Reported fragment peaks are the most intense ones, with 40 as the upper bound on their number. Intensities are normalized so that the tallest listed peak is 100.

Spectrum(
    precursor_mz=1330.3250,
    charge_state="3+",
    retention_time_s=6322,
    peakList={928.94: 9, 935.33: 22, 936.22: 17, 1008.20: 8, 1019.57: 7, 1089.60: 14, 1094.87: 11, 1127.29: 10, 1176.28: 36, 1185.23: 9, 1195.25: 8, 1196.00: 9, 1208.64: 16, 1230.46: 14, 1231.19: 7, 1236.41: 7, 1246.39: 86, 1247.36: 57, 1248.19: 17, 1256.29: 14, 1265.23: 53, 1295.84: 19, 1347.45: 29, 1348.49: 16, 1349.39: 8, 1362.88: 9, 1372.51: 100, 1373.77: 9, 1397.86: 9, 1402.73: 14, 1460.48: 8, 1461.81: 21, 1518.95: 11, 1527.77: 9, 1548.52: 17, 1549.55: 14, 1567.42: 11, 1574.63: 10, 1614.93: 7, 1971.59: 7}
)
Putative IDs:
1) [+229.1629]-VEAVDADC[+57.0215]SPQFSQIC[+57.0215]SYEILTPDVPFTVDK[+229.1629] | 60%
Fragment assignments:
m/z 935.33: y6+
m/z 936.22: y6+ iso1
m/z 1176.28: b9+
m/z 1208.64: b19++
m/z 1246.39: y9+
m/z 1247.36: y9+ iso1
m/z 1265.23: b20++
m/z 1347.45: y10+
m/z 1348.49: y10+ iso1
m/z 1362.88: b22-H2O++
m/z 1372.51: b22++
m/z 1460.48: y11+
m/z 1527.77: b25++
m/z 1548.52: b12+
m/z 1549.55: b12+ iso1

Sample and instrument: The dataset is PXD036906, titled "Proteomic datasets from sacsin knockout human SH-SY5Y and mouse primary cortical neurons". Origin (species): Mus musculus. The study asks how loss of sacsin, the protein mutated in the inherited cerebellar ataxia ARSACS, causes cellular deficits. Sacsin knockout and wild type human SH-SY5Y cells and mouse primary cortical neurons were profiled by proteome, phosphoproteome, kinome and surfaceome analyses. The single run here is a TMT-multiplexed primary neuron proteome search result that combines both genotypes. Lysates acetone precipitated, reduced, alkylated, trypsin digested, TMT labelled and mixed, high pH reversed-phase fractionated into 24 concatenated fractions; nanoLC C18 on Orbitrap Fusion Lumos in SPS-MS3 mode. Digestion enzyme: trypsin. The data were collected using CID fragmentation. Fragments were measured at unit resolution, so match them within 0.5 m/z.